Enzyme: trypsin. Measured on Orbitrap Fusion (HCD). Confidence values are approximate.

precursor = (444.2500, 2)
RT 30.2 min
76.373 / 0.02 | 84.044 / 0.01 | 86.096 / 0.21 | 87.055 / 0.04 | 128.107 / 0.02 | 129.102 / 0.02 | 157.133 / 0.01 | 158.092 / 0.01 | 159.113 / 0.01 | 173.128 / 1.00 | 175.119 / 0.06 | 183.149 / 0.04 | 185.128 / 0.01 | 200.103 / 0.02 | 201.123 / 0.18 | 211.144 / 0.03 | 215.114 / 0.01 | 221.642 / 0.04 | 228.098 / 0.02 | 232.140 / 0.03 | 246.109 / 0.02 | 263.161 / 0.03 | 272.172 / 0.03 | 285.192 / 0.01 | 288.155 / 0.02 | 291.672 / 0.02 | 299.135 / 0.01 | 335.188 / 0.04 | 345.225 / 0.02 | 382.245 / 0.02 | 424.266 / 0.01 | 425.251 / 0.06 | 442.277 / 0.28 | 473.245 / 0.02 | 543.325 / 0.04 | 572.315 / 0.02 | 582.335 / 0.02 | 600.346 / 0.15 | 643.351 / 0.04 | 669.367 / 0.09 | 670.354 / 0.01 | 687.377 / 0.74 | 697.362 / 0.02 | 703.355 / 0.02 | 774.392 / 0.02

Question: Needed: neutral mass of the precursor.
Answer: The calculation (m/z − 1.00728) × 2 returns 886.485 Da.

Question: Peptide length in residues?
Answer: A total of 9 residues.

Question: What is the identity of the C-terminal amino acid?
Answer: Arginine, written R.

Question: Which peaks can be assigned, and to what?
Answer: 175.119: y1 +R, 232.140: y2 +G, 345.225: y3 +I, 442.277: y4 +P, 221.642: y4++, 543.325: y5 +T, 600.346: y6 +G, 687.377: y7 +S, 201.123: b2 +SL, 288.155: b3 +S, 158.092: y1-NH3, 215.114: y2-NH3, 424.266: y4-H2O, 425.251: y4-NH3, 263.161: y5-H2O++, 582.335: y6-H2O, 291.672: y6-H2O++, 669.367: y7-H2O, 670.354: y7-NH3, 335.188: y7-H2O++, 173.128: a2, 183.149: int PI-CO, 211.144: int PI, 228.098: int SGT-H2O, 246.109: int SGT, 86.096: Imm-L/I

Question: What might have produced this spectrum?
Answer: {"SLSGTPIGR": "99%"}